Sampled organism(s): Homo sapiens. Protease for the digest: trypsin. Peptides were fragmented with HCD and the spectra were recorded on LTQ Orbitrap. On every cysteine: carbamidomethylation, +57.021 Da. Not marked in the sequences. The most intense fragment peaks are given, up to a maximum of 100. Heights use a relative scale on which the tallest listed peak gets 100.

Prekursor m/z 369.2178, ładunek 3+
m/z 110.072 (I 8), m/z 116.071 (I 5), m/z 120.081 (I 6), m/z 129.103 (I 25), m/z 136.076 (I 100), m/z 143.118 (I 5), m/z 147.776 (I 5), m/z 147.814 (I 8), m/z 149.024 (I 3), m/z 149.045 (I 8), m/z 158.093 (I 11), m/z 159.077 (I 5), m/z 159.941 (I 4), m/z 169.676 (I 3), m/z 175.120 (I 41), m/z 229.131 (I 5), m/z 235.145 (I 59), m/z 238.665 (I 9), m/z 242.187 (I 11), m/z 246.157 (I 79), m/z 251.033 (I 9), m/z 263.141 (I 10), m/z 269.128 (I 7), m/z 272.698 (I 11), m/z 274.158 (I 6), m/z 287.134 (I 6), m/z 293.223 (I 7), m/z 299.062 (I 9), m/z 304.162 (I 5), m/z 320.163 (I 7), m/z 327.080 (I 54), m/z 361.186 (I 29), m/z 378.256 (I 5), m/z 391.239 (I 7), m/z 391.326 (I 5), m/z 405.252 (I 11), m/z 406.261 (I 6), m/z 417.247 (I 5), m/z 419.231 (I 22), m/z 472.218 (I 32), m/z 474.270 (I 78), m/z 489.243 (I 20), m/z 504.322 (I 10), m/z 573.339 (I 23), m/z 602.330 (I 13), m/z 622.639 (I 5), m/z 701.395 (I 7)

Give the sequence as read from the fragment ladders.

Precursor m/z = 369.2178, charge = 3+, neutral mass = 1104.632 Da.

Here is the y series, read from the C-terminus and starting from water plus a proton (19.018):
y1 175.120: +156.102 = R
y2 246.157: +71.037 = A
y3 361.186: +115.029 = D
y4 489.243: +128.057 = Q
y5 602.330: +113.087 = L/I
y6 701.395: +99.065 = V
From the last y ion up to MH+: 404.24 = an unread stretch

Take a proton (1.007) as the start and read the b series from the N-terminus:
b2 242.187: +241.180 = possibly K + L/I (order not shown)
b3 405.252: +163.065 = Y
b4 504.322: +99.070 = V

Together the steps give <241.180>YVLQDAR, with each open stretch written as its mass. Read L as L or I.

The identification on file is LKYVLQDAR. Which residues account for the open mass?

241.180 Da is LK, whose residues add up to 241.179.
Its calculated mass is 1104.629 Da, and the precursor gives 1104.632.

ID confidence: firm, 99%
Fragment ions:
immonium Y	136.076
y_1-NH3	158.093
y_1	175.120
y_2-NH3	229.131
internal YV-CO	235.145
b_2	242.187
y_2	246.157
internal YV	263.141
y_3	361.186
internal KYV	391.239
b_3	405.252
y_4-NH3	472.218
y_4	489.243
b_4	504.322
y_5	602.330
y_6	701.395